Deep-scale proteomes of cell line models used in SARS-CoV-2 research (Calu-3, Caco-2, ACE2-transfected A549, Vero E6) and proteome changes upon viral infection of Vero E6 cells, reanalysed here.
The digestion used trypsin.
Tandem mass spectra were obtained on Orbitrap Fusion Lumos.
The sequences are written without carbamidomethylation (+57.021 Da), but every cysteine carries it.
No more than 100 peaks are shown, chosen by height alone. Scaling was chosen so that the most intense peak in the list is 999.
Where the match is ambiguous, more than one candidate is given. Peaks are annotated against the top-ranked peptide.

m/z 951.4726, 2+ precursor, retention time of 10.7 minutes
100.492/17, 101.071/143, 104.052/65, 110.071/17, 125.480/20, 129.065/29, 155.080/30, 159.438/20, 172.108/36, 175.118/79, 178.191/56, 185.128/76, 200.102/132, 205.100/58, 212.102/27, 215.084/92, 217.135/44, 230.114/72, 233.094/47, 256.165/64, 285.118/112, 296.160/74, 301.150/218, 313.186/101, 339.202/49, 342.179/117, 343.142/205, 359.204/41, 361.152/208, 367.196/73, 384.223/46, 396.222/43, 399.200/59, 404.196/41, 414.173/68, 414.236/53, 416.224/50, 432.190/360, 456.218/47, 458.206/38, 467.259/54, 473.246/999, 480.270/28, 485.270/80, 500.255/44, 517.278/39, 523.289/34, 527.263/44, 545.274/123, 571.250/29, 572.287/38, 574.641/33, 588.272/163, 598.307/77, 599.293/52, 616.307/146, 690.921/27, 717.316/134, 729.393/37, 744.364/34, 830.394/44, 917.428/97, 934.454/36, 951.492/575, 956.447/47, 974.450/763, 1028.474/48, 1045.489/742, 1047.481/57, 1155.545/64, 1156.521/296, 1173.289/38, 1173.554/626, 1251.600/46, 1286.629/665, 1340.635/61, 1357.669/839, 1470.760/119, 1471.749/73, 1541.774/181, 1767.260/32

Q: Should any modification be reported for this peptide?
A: No, there is none to report.

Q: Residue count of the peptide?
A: A total of 19 residues.

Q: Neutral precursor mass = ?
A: Applying (m/z − 1.00728) × 2 yields 1900.931 Da.

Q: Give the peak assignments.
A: 175.12 -> y1 +R, 359.20 -> y3 +PS, 416.22 -> y4 +G, 473.25 -> y5 +G, 588.27 -> y6 +D, 717.32 -> y7 +E, 830.39 -> y8 +L, 917.43 -> y9 +S, 974.45 -> y10 +G, 1045.49 -> y11 +A, 1173.55 -> y12 +Q, 1286.63 -> y13 +L, 1357.67 -> y14 +A, 1470.76 -> y15 +L, 1541.77 -> y16 +A, 233.09 -> b2 +MT, 361.15 -> b3 +Q, 432.19 -> b4 +A, 545.27 -> b5 +L, 616.31 -> b6 +A, 729.39 -> b7 +L, 342.18 -> y3-NH3, 399.20 -> y4-NH3, 456.22 -> y5-NH3, 571.25 -> y6-NH3, 956.45 -> y10-H2O, 1155.55 -> y12-H2O, 1156.52 -> y12-NH3, 1340.64 -> y14-NH3, 215.08 -> b2-H2O, 343.14 -> b3-H2O, 527.26 -> b5-H2O, 205.10 -> a2, 404.20 -> a4, 517.28 -> a5, 129.07 -> int AG, 155.08 -> int GP, 172.11 -> int QA-CO, 185.13 -> int AL, 200.10 -> int QA, 212.10 -> int GGP, 230.11 -> int TQ, 256.17 -> int ALA, 301.15 -> int TQA, 313.19 -> int QAL, 384.22 -> int QALA, 414.24 -> int TQAL, 101.07 -> Q immonium, 104.05 -> M immonium

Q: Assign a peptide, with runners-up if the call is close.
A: MTQALALQAGSLEDGGPSR (prob. 99%)

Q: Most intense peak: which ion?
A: m/z 473.246 is assigned as y5, that is, the last 5 residues (GGPSR), charge 1+.